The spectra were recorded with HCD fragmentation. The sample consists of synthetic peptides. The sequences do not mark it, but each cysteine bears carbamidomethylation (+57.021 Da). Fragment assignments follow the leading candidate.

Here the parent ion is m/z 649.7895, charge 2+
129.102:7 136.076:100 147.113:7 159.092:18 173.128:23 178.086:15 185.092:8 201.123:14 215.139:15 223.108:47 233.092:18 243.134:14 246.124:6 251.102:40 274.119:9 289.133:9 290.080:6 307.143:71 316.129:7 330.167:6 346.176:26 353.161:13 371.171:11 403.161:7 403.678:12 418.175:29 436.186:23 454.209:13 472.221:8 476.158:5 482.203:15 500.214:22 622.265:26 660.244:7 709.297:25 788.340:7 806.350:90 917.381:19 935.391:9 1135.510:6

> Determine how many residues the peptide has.
Number of residues: 10.

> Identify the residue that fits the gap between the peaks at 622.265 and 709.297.
Gap 87.032: serine (S), residue mass 87.032.

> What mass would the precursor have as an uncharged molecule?
It comes to 1297.564 Da, via (m/z − 1.00728) × 2.

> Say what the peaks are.
y_1 +K	147.113
y_2 +C	307.143
y_3 +E	436.186
y_4 +W	622.265
y_5 +S	709.297
y_6 +P	806.350
y_6 2+	403.678
y_7 +E	935.391
y_9 +SI	1135.510
b_2 +YS	251.102
y_1-H2O	129.102
y_2-H2O	289.133
y_3-H2O	418.175
y_6-H2O	788.340
y_7-H2O	917.381
b_2-H2O	233.092
b_3-H2O	346.176
a_2	223.108
SI-CO internal	173.128
PS internal	185.092
SI internal	201.123
IE-CO internal	215.139
IE internal	243.134
SW-CO internal	246.124
SW internal	274.119
EC internal	290.080
WE internal	316.129
SIE internal	330.167
PSW-H2O internal	353.161
PSW internal	371.171
SWE internal	403.161
WEC internal	476.158
EPSW internal	500.214
PSWEC internal	660.244
immonium Y	136.076
immonium W	159.092

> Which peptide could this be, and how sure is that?
YSIEPSWECK
Probability correct: 0.99

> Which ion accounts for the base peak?
m/z: 136.076 | Ion: immonium Y | Description: the immonium ion of tyrosine